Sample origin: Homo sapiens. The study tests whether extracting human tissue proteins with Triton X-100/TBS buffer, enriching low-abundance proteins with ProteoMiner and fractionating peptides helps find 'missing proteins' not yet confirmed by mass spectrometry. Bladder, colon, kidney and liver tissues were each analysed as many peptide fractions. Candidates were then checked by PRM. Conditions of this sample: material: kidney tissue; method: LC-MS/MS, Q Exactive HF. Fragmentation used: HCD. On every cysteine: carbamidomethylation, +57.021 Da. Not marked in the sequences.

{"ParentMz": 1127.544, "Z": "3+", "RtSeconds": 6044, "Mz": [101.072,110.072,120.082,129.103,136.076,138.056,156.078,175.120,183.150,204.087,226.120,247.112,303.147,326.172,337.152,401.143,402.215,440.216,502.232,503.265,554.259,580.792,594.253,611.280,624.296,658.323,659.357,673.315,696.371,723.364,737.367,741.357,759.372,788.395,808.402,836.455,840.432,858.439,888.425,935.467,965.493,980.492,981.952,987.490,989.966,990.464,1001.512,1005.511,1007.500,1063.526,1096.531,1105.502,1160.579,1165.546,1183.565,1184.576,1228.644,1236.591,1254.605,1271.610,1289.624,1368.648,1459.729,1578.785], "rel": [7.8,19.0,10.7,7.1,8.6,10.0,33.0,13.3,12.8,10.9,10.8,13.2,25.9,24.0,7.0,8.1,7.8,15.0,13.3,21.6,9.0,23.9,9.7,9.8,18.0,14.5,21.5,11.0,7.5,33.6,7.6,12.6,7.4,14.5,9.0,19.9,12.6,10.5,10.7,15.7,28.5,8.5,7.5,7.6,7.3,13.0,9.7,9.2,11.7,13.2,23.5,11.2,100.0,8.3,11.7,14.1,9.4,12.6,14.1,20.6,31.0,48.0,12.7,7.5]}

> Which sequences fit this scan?
GMNALHVLEMSANPLDNNGIEPGAFEGVTVFH
Probability correct: 0.99

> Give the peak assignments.
1160.58 is y11, 1368.65 is b13, 723.36 is b7, 156.08 is y1, 1289.62 is y12, 965.49 is b9, 303.15 is y2, 326.17 is internal PLD, 580.79 is y11^2+, 1096.53 is b10, 503.27 is y4, 659.36 is y6, 1271.61 is y12-H2O, 836.46 is b8, 110.07 is imm H, 624.30 is b6, 935.47 is y8, 440.22 is internal NPLD, 788.40 is y7, 1184.58 is b11 isotope, 1254.61 is b12, 502.23 is internal PGAFE, 1063.53 is y10, 990.46 is b19^2+ isotope, 1459.73 is y14, 1236.59 is b12-H2O, 1183.57 is b11, 226.12 is internal PGA, 120.08 is imm F, 611.28 is internal PLDNNG, 554.26 is internal PLDNN, 1165.55 is b11-H2O, 401.14 is internal DNNG, 402.22 is y3, 1578.79 is b15, 989.97 is b19^2+

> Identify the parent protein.
Asporin (ASPN, Q9BXN1), residues 193 to 224.

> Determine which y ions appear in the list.
y1, y2, y3, y4, y6, y7, y8, y10, y11, y12 and y14.

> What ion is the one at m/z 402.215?
For m/z 402.215, the assignment is y3: the last 3 residues (VFH), charge 1+.

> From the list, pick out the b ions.
b6, b7, b8, b9, b10, b11, b12, b13, b15 and b19.